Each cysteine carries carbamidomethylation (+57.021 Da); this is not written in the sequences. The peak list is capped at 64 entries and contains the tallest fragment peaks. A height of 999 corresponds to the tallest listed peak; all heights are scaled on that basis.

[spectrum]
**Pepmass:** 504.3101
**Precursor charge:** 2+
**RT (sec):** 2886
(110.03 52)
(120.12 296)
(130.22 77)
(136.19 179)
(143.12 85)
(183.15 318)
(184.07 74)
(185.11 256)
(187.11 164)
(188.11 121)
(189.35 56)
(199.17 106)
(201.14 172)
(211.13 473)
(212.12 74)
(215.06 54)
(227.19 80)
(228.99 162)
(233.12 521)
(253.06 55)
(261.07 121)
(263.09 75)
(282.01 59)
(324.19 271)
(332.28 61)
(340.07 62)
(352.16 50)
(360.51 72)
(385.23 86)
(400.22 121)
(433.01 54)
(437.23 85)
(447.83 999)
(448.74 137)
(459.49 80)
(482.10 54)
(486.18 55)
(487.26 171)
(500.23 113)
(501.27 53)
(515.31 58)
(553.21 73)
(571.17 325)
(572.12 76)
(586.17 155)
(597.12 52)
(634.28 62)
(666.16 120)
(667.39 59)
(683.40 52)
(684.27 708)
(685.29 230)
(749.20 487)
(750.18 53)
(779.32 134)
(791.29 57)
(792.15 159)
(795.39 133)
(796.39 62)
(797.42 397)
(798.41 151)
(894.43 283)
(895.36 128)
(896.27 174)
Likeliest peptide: IPLLADVTR[Label:13C(6)15N(4)] (secure, 99%)
PTMs: a heavy SILAC label on R9 | Molecular formula: C39[13C]6H80N8[15N]4O13 | Error: +0.6 ppm | Intensity explained: 48% | Bonds covered: 7 of 8 | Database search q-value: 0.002 | Residues the ladder does not order: V7-T8
Fragment ions: 183.15: a2, 185.11: y1, 211.13: b2, 324.19: b3, 385.23: y3, 437.23: b4, 447.83: y8^2, 500.23: y4, 553.21: y5-H2O, 571.17: y5, 572.12: y5 M+1, 684.27: y6, 685.29: y6 M+1, 797.42: y7, 798.41: y7 M+1, 894.43: y8, 895.36: y8 M+1

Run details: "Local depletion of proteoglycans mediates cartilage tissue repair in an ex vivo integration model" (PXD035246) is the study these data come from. The sample originates from Sus scrofa domesticus. Conditions of this sample: material: articular cartilage explant; medium: SILAC DMEM with 10% dialyzed FBS, heavy arginine and lysine. Proteolysis was carried out with trypsin. Data were collected with HCD fragmentation on Orbitrap Fusion Lumos. Fragments were measured at unit resolution, so match them within 0.5 m/z.